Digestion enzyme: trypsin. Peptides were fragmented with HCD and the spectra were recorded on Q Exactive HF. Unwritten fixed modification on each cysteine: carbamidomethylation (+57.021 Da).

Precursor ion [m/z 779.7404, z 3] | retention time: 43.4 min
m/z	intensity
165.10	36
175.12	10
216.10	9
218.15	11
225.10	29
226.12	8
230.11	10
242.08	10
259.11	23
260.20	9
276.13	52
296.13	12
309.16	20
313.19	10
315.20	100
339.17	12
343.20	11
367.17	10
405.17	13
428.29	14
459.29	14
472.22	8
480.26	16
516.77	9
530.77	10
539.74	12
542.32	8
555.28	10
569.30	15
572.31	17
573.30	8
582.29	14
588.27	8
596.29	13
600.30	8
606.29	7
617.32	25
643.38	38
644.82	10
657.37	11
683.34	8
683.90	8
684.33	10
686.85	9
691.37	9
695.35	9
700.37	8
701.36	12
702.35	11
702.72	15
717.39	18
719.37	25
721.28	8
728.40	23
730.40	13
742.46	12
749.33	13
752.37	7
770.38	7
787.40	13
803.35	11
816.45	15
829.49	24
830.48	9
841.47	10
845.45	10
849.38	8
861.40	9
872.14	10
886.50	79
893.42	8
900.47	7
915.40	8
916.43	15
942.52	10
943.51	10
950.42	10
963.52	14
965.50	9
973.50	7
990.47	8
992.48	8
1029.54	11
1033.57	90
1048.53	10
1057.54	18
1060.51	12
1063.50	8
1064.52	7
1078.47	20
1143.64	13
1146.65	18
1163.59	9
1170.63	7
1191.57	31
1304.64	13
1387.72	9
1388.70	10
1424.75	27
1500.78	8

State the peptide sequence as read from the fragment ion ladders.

The precursor is at m/z 779.7404, its charge is 3+, and its neutral mass is 2336.199 Da.

Take water plus a proton (19.018) as the start and read the y series from the C-terminus:
y2 218.15: +199.13 = tentatively A + K, order unknown
y3 315.20: +97.05 = P
y4 428.29: +113.09 = L/I
y5 542.32: +114.03 = N
y6 643.38: +101.06 = T
y7 742.46: +99.08 = V
y8 829.49: +87.03 = S
y9 886.50: +57.01 = G
y10 1033.57: +147.07 = F
y11 1146.65: +113.08 = L/I
What remains between the final y ion and the whole peptide (MH+)? 1190.56 = a gap of unknown composition

b series, reading in from the N-terminus, initial value a proton (1.007):
b2 276.13: +275.12 = tentatively F + Q, or K + M(+15.99), order unknown
b3 405.17: +129.04 = E
b 721.28: +316.11 = a gap of unknown composition
b 849.38: +128.10 = K
b 950.42: +101.04 = T
b 1078.47: +128.05 = Q
b 1191.57: +113.10 = L/I
b 1304.64: +113.07 = L/I

Result: (275.12 Da)E(316.11 Da)KTQLLFGSVTNLP(199.13 Da), incomplete where a mass is shown. L = Leu or Ile.

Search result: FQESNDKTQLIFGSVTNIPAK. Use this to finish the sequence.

275.12 Da is FQ, whose residues add up to 275.127.
316.11 Da is SND, whose residues add up to 316.102.
199.13 Da is AK, whose residues add up to 199.132.
The peptide's calculated mass is 2336.201 Da.

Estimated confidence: almost certain
Matched peaks: 315.20 y3 | 1033.57 y10 | 886.50 y9 | 276.13 b2 | 643.38 y6 | 1191.57 b10 | 829.49 y8 | 259.11 b2-NH3 | 1078.47 b9 | 1146.65 y11 | 428.29 y4 | 596.29 b10++ | 405.17 b3 | 1304.64 b11 | 539.74 b9++ | 742.46 y7 | 218.15 y2 | 343.20 internal TQL | 950.42 b8 | 313.19 y6-H2O++ | 849.38 b7 | 542.32 y5 | 721.28 b6